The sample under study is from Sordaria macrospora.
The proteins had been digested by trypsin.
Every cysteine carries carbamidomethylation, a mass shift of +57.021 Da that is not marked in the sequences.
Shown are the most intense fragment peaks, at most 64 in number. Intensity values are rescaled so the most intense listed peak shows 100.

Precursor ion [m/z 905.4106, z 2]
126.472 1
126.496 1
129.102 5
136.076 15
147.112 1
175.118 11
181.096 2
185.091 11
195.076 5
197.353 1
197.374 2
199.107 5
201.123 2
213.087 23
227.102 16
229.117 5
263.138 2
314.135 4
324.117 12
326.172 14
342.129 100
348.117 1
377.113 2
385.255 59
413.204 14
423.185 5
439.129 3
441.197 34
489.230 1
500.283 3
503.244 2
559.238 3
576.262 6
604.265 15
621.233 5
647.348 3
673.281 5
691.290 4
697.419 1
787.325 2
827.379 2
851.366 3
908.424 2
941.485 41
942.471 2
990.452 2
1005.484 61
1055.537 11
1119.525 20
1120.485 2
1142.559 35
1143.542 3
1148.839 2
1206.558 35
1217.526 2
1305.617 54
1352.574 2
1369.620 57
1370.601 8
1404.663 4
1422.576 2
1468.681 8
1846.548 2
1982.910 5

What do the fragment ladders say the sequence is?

The precursor is at m/z 905.4106, its charge is 2+, and its neutral mass is 1808.807 Da.

The y series goes from the C-terminus, and its starting value is water plus a proton (19.018):
y1 175.118: +156.100 = R
y3 385.255: +210.137 = possibly L/I + P
y4 500.283: +115.028 = D
y5 647.348: +147.065 = F
y7 908.424: +261.076 = possibly C(+57.02) + T, or M(+15.99) + N
y8 1005.484: +97.060 = P
y9 1119.525: +114.041 = N
y10 1206.558: +87.033 = S
y11 1369.620: +163.062 = Y
y12 1468.681: +99.061 = V
The whole peptide (MH+) lies 341.13 above the last y ion, matching a gap of unknown composition

Beginning at a proton (1.007), read the b ions from the N-terminus:
b2 213.087: +212.080 = possibly D + P
b3 342.129: +129.042 = E
b4 441.197: +99.068 = V
b5 604.265: +163.068 = Y
b6 691.290: +87.025 = S

Together the steps give (212.080 Da)EVYSNP(261.076 Da)FD(210.137 Da)R, with each open stretch written as its mass.

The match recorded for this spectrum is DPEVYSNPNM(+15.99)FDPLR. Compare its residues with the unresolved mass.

212.080 = DP (calculated 212.080)
261.076 = NM(+15.99) (calculated 261.078)
210.137 = PL (calculated 210.137)
The whole peptide comes to 1808.804 Da, against 1808.807 measured.

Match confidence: 99%
Fragment ions: 136.076 is imm. Y, 175.118 is y1, 185.091 is a2, 195.076 is b2-H2O, 199.107 is PE-CO internal, 201.123 is EV-CO internal, 213.087 is b2, 227.102 is PE internal, 229.117 is EV internal, 263.138 is VY internal, 314.135 is a3, 324.117 is b3-H2O, 326.172 is PEV internal, 342.129 is b3, 385.255 is y3, 413.204 is a4, 423.185 is b4-H2O, 441.197 is b4, 489.230 is PEVY internal, 500.283 is y4, 503.244 is y8 2+, 576.262 is a5, 604.265 is b5, 621.233 is PNM(+15.99)FD internal, 647.348 is y5, 673.281 is b6-H2O, 691.290 is b6, 787.325 is b7-H2O, 908.424 is y7, 941.485 is y8-CH4SO, 1005.484 is y8, 1119.525 is y9, 1142.559 is y10-CH4SO, 1206.558 is y10, 1305.617 is y11-CH4SO, 1352.574 is y11-NH3, 1369.620 is y11, 1468.681 is y12